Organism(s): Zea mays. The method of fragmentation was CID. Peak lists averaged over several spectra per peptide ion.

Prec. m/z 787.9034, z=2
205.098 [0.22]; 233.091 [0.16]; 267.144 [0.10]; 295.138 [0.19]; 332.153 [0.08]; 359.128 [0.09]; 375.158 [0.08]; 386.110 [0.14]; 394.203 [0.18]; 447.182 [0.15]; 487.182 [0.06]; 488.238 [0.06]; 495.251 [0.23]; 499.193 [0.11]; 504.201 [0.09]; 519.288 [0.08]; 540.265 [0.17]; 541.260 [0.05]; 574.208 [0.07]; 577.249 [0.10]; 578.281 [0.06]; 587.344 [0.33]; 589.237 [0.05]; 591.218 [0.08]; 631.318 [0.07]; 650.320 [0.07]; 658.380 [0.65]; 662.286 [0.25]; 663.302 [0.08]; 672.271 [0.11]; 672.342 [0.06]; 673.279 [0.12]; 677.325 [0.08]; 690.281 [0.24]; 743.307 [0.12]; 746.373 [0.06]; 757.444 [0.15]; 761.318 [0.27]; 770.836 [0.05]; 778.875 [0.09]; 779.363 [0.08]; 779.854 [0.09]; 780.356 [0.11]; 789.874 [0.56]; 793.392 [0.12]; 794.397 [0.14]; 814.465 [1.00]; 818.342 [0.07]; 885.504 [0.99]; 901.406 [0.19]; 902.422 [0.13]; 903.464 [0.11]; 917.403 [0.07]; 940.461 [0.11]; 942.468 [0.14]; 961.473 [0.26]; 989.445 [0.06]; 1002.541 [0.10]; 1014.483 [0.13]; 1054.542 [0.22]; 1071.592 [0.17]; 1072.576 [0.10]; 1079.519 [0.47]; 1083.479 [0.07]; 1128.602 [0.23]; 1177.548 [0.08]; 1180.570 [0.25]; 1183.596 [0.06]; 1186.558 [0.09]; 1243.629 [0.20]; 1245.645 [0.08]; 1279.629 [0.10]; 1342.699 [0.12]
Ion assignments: 587.344 y5, 658.380 y6 +A, 757.444 y7 +V, 814.465 y8 +G, 885.504 y9 +A, 1071.592 y10 +W, 1128.602 y11 +G, 1243.629 y12 +D, 1342.699 y13 +V, 233.091 b2 +TM, 332.153 b3 +V, 447.182 b4 +D, 504.201 b5 +G, 690.281 b6 +W, 761.318 b7 +A, 818.342 b8 +G, 917.403 b9 +V, 1054.542 y10-NH3, 672.271 b6-H2O, 743.307 b7-H2O, 205.098 a2, 662.286 a6, 778.875 p-H2O(2+), 779.363 p-NH3(2+), 359.128 int DGW, 779.854 p-NH3(2+) M+1, 780.356 p-NH3(2+) M+2
Best candidate: TMVDGWAGVAGEILR (99%)
Mods: none
Cleavages seen: 9 of 14
Order taken from the database: T1-M2, G11-R15